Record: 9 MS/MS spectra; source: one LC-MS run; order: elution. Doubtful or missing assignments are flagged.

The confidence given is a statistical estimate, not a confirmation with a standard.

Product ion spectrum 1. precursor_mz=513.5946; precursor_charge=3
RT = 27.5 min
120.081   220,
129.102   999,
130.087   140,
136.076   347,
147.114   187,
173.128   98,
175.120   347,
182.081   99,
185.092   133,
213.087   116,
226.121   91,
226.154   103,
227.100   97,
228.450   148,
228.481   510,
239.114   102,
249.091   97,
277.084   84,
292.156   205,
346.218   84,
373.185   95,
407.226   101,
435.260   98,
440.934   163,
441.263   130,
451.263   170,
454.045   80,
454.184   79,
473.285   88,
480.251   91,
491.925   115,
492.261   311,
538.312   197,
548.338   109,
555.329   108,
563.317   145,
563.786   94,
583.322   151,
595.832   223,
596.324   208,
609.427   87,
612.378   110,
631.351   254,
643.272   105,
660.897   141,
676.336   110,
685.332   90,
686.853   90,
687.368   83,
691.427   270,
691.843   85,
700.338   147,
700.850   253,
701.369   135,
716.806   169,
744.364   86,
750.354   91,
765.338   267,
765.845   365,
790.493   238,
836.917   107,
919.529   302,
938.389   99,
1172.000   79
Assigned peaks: y1 +Y at 182.081; y3 +PK at 407.226; y5 +KR at 691.427; y5++ at 346.218; y6 +V at 790.493; y7 +E at 919.529; y9++ +GV at 538.312; y10++ +D at 595.832; y11++ +A at 631.351; b2 +M(ox)E at 277.084; y7-H2O++ at 451.263; y12-H2O++ at 686.853; y12-NH3++ at 687.368; b2-CH4SO at 213.087; a2 at 249.091; p-CH4SO+++ at 491.925; Imm-Y at 136.076; p-CH4SO+++ isotope at 492.261
Candidate sequences:
* M(ox)EADGVEVKRPKY with an M+1 precursor (prob. 99%)
PTMs: oxidation on M1; Formula: C66H108N18O22S; Explained intensity: 30%; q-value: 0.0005; Protein's organism: Homo sapiens

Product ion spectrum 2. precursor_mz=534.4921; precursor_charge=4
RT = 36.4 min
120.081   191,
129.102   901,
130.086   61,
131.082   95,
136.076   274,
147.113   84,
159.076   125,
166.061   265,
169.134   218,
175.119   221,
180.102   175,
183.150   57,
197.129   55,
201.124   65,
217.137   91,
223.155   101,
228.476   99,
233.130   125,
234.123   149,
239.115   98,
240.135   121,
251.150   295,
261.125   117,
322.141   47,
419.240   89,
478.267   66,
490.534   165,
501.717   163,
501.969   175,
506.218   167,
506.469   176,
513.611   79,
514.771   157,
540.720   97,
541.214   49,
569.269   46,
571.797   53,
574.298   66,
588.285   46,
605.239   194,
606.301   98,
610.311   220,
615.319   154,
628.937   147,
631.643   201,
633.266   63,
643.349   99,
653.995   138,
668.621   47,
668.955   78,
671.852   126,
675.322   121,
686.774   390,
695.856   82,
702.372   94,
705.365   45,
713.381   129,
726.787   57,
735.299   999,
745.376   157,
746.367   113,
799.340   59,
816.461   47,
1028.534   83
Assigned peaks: y1 +R at 175.119; y11++ at 605.239; y12++ +Y at 686.774; y13++ +P at 735.299; y13+++ at 490.534; y14++ +K at 799.340; y17+++ +TGE at 628.937; y18++++ +H at 506.218; b2 +IH at 251.150; b13-H2O++ at 726.787; a2 at 223.155; Imm-F at 120.081; Imm-Y at 136.076; y18++++ isotope at 506.469
Candidate sequences:
* IHTGEKPYACNECGKAFSR and an aluminium ion in place of three protons (+23.958 Da), position not fixed by the fragments (prob. 40%)
* QESSGEEIIM(ox)GDPAQSPESK (prob. 5%)
More than one peptide fits the precursor and some of the fragments.

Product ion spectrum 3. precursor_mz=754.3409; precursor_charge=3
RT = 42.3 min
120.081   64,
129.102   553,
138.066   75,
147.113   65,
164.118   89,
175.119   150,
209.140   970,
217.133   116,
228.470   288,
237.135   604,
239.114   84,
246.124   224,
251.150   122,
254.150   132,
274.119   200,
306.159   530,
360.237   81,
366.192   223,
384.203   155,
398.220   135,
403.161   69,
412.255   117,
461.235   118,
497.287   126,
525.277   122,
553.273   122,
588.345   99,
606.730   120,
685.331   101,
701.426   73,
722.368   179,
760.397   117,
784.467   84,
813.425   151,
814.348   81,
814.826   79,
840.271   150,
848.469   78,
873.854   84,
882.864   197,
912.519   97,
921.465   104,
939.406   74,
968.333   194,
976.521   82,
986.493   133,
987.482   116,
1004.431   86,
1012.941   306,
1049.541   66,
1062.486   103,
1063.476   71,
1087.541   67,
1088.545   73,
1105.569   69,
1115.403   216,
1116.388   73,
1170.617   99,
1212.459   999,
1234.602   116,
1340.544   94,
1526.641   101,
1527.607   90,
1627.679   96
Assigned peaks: y1 +R at 175.119; y7 at 840.271; y8 +Q at 968.333; y9 +F at 1115.403; y10 +P at 1212.459; y10++ at 606.730; y11 +K at 1340.544; y13 +GE at 1526.641; y14 +T at 1627.679; y14++ at 814.348; y15++ +H at 882.864; y16++ +I at 939.406; y17++ +F at 1012.941; y18++ +V at 1062.486; b2 +HV at 237.135; b3 +F at 384.203; b4 +I at 497.287; b8 at 921.465; b8++ at 461.235; b9 +K at 1049.541; b9++ at 525.277; y15-H2O++ at 873.854; y17-NH3++ at 1004.431; b3-H2O at 366.192; a2 at 209.140; internal HT at 239.114; internal IH at 251.150; internal FIH at 398.220; Imm-F at 120.081
Candidate sequences:
* HVFIHTGEKPFQCSQCD(-h2o)M(ox)R (prob. 50%)
* HVFIHTGEKPFQCS(-h2o)QCDM(ox)R (prob. 35%)
Too few site-determining ions to place the modification firmly.
Protein's organism: Homo sapiens

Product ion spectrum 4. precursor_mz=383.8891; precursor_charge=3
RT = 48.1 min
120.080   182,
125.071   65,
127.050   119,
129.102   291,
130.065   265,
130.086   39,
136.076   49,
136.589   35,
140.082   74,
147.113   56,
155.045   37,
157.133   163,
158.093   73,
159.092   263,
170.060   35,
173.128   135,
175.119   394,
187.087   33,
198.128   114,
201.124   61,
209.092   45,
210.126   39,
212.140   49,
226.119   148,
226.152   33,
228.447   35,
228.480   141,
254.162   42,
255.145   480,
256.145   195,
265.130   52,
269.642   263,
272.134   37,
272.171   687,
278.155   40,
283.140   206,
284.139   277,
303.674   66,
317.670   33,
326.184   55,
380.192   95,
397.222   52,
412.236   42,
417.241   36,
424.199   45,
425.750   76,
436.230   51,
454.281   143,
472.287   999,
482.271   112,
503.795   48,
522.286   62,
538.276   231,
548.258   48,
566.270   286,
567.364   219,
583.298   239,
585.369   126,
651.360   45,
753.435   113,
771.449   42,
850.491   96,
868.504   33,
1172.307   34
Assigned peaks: -
Candidate sequences: none found

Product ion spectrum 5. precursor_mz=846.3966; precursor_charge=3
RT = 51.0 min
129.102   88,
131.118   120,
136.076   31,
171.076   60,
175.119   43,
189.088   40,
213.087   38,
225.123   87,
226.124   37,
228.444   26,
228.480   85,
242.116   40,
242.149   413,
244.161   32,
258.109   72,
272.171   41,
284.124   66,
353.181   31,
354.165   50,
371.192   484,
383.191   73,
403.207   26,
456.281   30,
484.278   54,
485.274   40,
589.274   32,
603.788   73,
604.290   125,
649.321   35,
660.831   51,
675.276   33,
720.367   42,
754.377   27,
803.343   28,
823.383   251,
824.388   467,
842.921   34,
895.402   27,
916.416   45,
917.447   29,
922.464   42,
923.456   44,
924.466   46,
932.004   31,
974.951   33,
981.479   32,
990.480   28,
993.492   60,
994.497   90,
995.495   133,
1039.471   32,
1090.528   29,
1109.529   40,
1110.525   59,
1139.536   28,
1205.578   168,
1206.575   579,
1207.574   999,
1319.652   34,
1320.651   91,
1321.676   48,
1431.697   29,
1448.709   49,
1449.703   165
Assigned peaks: y2 +PK at 244.161; y17++ at 974.951; y18++ +E at 1039.471; y20++ +SL at 1139.536; b2 +TS at 189.088; b6 at 589.274; y1-H2O at 129.102; y12-H3PO4 at 1321.676; y18-H3PO4++ at 990.480; y20-H3PO4++ at 1090.528; b2-H2O at 171.076; b3-H2O at 242.116
Candidate sequences:
* TSASLEMNQGVSEERIHLGSS(ph)PK (prob. 40%)
* TSASLEMNQGVSEERIHLGS(ph)SPK (prob. 25%)
* TSASLEMNQGVS(ph)EERIHLGSSPK (prob. 10%)
Too few site-determining ions to place the modification firmly.

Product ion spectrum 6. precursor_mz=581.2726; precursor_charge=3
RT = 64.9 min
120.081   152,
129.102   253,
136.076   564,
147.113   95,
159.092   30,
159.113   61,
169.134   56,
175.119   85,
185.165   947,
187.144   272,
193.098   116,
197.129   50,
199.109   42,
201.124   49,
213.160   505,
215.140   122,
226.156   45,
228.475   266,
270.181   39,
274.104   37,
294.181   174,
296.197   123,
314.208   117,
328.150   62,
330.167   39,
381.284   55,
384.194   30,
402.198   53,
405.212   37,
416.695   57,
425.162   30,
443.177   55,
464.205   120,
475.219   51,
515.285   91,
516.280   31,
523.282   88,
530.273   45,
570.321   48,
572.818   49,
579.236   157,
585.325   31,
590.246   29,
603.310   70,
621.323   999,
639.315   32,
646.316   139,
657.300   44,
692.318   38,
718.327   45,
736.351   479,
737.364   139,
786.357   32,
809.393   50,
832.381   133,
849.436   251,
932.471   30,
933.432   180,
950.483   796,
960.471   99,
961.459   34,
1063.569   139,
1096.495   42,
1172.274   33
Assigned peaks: y1 +R at 175.119; y3 +CW at 464.205; y4 +D at 579.236; y5 +L at 692.318; y7 +GT(-h2o) at 832.381; y7++ at 416.695; y8 +T at 933.432; y9 +Y at 1096.495; b4 at 402.198; b5 +I at 515.285; b6 +M at 646.316; b7 +Y at 809.393; b4-H2O at 384.194; b9-H2O++ at 475.219; Imm-Y at 136.076; Imm-W at 159.092
Candidate sequences:
* KGTDIMYTGT(-h2o)LDCWR (prob. 85%)
PTMs: dehydration on T10; Formula: C76H116N20O23S2; Explained intensity: 20%; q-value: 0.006; Protein's organism: Homo sapiens

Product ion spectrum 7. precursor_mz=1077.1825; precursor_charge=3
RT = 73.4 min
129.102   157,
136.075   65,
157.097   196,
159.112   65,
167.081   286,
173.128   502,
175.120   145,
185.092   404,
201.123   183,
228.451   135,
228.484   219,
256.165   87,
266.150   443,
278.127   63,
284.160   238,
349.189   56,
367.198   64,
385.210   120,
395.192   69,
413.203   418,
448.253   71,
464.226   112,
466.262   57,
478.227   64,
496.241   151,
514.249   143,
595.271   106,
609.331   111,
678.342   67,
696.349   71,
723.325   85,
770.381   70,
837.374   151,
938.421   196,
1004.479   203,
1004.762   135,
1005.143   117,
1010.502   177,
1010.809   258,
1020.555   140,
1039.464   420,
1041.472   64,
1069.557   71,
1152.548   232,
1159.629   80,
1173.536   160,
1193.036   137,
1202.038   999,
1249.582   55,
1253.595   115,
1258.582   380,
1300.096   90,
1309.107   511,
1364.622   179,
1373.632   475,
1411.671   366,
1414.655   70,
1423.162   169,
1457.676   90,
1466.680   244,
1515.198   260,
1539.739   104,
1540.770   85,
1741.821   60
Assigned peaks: -
Candidate sequences: unknown

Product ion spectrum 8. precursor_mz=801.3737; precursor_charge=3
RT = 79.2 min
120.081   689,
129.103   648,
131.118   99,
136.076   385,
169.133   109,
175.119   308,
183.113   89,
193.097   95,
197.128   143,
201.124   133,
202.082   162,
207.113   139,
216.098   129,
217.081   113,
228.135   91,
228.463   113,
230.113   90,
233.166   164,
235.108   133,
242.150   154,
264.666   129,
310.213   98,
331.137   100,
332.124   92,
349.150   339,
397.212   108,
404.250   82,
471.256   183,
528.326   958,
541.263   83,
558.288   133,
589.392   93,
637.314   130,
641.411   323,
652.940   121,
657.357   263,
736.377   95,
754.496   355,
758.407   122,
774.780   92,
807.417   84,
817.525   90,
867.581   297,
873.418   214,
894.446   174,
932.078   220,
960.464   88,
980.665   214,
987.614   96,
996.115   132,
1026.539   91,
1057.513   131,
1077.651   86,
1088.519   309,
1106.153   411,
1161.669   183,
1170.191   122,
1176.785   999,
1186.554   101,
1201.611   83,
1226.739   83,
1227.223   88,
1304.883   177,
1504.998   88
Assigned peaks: y1 +R at 175.119; y4 +FWE at 637.314; y5 +V at 736.377; y6 +A at 807.417; y7 +S at 894.446; y8 +Y at 1057.513; y9 +E at 1186.554; a2 at 201.124; Imm-F at 120.081; Imm-Y at 136.076
Candidate sequences:
* EVEGKSPEEVMEYSAVFWER with an M+1 precursor (prob. 90%)
PTMs: none; Formula: C107H157N25O36S; Explained intensity: 18%; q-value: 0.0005; Protein's organism: Homo sapiens

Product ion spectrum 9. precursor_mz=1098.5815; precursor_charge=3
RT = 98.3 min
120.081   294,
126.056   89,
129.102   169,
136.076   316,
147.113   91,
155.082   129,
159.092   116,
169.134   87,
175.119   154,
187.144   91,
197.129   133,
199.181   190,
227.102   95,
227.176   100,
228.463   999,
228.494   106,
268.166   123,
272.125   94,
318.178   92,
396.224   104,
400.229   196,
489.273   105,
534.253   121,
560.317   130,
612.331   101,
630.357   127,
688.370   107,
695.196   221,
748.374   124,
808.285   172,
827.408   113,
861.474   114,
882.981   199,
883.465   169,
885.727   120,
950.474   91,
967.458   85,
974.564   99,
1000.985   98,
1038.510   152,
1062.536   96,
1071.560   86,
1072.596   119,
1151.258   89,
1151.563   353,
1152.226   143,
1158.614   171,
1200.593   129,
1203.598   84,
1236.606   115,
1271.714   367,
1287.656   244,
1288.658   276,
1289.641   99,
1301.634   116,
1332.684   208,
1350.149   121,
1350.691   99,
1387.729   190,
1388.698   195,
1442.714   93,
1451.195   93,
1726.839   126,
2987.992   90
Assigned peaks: y1 +K at 147.113; y3 +GN at 318.178; y5 +TD at 534.253; y7 +TI at 748.374; y8 +I at 861.474; y9 +L at 974.564; y12 +PSI at 1271.714; b2 +LI at 227.176; b13 at 1388.698; y1-H2O at 129.102; b21-NH3++ at 1151.563; a2 at 199.181; Imm-F at 120.081; Imm-Y at 136.076
Candidate sequences:
* LISGIDNYGQGRNPFFLEPSILITITDGNK with an M+1 precursor (prob. 90%)
PTMs: none; Formula: C149H234N38O46; Explained intensity: 26%; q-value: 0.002; Protein's organism: Homo sapiens

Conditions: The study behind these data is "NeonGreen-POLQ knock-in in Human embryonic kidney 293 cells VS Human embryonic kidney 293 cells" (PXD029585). Sample organism: Homo sapiens. Sample details: strain: HEK-293T; material: nuclear extract; extract: mNeonGreen-Trap immunoprecipitation. Digested with trypsin. The measurements used Orbitrap Exploris 480 as the mass spectrometer and HCD for fragmentation.